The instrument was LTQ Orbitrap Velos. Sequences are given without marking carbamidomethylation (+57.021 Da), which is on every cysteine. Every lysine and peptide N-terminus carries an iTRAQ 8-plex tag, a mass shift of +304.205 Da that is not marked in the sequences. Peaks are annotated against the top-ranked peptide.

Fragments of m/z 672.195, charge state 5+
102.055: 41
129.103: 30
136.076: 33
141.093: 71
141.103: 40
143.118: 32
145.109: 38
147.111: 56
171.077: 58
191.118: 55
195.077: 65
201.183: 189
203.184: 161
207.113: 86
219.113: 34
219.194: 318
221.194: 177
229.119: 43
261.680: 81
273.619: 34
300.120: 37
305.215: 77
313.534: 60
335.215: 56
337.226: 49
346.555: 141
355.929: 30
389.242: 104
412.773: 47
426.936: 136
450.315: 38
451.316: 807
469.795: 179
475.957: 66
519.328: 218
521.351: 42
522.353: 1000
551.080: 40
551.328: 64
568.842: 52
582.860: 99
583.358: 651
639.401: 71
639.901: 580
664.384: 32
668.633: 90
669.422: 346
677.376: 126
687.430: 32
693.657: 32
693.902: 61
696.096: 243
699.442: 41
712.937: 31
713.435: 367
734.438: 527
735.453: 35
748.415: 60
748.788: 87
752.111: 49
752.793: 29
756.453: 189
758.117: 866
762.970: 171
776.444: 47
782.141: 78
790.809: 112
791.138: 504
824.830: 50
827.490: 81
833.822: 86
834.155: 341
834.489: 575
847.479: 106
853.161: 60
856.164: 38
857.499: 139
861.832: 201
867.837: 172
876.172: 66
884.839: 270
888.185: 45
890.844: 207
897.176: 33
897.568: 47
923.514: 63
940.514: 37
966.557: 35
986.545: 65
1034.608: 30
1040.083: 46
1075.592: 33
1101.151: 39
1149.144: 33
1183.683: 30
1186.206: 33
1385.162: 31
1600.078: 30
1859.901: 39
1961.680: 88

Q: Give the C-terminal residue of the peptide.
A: Lysine, K.

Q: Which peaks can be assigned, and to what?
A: 102.055 -> imm(E), 191.118 -> internal FA-CO, 219.113 -> internal FA, 229.119 -> internal VE, 261.680 -> y2²⁺, 305.215 -> whole tag, 335.215 -> y3²⁺, 412.773 -> b2²⁺, 451.316 -> y1, 469.795 -> b3²⁺, 519.328 -> b4²⁺, 522.353 -> y2, 583.358 -> b5²⁺, 639.901 -> b6²⁺, 669.422 -> y3, 677.376 -> internal EKD, 696.096 -> b10³⁺, 713.435 -> b7²⁺, 734.438 -> b11³⁺, 748.415 -> internal EKDA, 756.453 -> y4, 758.117 -> b12³⁺, 762.970 -> b8²⁺, 776.444 -> internal VEKD, 791.138 -> b13³⁺, 827.490 -> b9²⁺, 834.155 -> b14³⁺, 834.489 -> b14³⁺+i, 857.499 -> y5, 867.837 -> b15³⁺, 986.545 -> y6, 1040.083 -> y13²⁺, 1101.151 -> b11²⁺, 1186.206 -> b13²⁺

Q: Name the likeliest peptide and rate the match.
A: SKNVQIFVEKDAVETSFAK
P(correct): 99%

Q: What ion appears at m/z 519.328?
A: m/z 519.328 is due to b4²⁺, that is, the first 4 residues (SKNV), charge 2+.